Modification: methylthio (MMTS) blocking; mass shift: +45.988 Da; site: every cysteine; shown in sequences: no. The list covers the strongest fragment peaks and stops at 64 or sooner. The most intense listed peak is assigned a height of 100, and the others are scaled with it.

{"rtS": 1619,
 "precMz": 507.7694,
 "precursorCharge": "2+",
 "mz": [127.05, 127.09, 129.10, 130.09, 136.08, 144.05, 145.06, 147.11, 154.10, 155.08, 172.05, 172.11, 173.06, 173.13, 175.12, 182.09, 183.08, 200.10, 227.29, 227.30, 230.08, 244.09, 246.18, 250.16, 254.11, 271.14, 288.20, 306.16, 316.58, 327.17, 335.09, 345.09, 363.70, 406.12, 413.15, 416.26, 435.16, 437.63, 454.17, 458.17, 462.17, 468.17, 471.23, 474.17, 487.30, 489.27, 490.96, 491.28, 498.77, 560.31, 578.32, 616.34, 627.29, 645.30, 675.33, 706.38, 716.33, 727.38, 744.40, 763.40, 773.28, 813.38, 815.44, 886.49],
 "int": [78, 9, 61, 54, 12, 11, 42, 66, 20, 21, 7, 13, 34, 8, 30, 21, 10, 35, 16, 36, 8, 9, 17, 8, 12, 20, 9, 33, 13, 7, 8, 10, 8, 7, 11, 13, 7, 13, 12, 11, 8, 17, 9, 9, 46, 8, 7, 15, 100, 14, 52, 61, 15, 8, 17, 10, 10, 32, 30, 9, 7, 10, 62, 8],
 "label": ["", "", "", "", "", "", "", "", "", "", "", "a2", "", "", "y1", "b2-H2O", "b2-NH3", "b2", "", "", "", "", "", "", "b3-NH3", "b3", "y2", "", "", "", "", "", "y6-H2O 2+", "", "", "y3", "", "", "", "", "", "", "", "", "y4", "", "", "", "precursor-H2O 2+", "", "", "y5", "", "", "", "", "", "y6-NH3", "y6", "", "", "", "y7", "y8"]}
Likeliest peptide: QAAQEAQIR
ID confidence: 99%
Alternatives: none close
Modified residues: none
Formula: C41H71N15O15
Mass error: -1.1 ppm
Share of listed intensity explained: 37%
Cleavages seen: 8 of 8
Precursor neutral mass: 1013.524 Da

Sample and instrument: The analysed material came from Arabidopsis thaliana. Conditions of this sample: strain: Col-0; material: seedlings, 7-day-old; extract: streptavidin pull-down of biotinylated proteins, on-bead trypsin digest. Proteolysis was carried out with trypsin. Acquisition details: instrument Orbitrap Exploris 480, fragmentation HCD.